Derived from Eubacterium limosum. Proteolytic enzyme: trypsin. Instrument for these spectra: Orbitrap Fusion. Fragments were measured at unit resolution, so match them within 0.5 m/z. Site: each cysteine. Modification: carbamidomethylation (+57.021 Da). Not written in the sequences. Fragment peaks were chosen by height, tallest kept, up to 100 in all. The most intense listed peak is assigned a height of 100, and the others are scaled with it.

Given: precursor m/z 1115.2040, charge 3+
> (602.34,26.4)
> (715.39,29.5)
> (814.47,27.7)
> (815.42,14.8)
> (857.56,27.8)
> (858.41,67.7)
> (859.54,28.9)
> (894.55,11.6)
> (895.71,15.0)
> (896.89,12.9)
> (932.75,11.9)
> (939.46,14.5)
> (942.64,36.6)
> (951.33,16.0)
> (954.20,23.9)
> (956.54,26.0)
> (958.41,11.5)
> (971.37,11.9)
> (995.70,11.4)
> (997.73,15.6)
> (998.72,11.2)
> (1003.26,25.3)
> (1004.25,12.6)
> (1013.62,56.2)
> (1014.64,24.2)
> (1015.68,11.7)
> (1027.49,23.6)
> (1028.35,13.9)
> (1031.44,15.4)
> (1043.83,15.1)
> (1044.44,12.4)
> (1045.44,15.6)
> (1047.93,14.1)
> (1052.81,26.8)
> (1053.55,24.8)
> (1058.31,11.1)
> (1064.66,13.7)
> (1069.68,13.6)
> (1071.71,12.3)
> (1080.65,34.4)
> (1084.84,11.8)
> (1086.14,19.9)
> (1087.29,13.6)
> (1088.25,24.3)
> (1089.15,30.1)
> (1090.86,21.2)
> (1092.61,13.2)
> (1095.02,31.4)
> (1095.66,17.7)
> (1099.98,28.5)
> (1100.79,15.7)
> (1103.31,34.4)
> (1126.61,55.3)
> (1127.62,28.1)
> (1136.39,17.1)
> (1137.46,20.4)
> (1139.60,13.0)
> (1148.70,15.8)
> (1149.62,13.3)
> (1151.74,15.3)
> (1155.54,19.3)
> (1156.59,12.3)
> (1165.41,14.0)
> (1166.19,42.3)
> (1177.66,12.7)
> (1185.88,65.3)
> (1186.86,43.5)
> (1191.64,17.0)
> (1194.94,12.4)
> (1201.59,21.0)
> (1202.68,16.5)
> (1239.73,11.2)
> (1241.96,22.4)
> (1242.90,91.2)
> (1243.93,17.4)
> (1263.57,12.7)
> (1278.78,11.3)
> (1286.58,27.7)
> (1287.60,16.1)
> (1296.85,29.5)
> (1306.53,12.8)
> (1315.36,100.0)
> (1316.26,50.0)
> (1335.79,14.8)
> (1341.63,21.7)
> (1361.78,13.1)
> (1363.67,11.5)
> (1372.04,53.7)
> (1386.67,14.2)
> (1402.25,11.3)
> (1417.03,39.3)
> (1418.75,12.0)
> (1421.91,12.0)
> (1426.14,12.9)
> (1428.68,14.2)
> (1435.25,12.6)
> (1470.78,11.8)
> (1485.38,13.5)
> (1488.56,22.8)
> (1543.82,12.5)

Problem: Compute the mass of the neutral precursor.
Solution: 3342.590 Da, obtained as 3 × (m/z − 1.00728).

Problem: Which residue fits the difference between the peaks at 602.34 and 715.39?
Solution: Here the gap is 113.05, a match for leucine or isoleucine (L/I) with its residue mass of 113.08.

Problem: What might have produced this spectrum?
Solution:
- AIVEENNWAQMSDTSELEGIIAQVIEDNPK: 99%

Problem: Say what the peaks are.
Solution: 602.34 -> y(5) | 715.39 -> y(6) | 814.47 -> y(7) | 815.42 -> y(7) 13C | 939.46 -> b(8)-NH3 | 942.64 -> y(8) | 956.54 -> b(8) | 1013.62 -> y(9) | 1014.64 -> y(9) 13C | 1027.49 -> b(9) | 1028.35 -> b(9) 13C | 1095.02 -> y(20) 2+ | 1126.61 -> y(10) | 1127.62 -> y(10) 13C | 1155.54 -> b(10) | 1156.59 -> b(10) 13C | 1166.19 -> b(21) 2+ | 1201.59 -> b(22) 2+ | 1239.73 -> y(11) | 1278.78 -> y(12)-H2O or y(23)-H2O 2+ | 1286.58 -> b(11) | 1296.85 -> y(12) | 1315.36 -> b(24) 2+ | 1372.04 -> b(25) 2+

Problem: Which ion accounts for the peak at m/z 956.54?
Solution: Ion b(8) is the peak at m/z 956.54: the first 8 residues (AIVEENNW), charge 1+.

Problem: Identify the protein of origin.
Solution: Aspartyl/glutamyl-tRNA(Asn/Gln) amidotransferase subunit B (gatB, A0AAC9QV56), residues 403 to 432.

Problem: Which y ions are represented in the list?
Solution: y5, y6, y7, y8, y9, y10, y11, y12 and y20.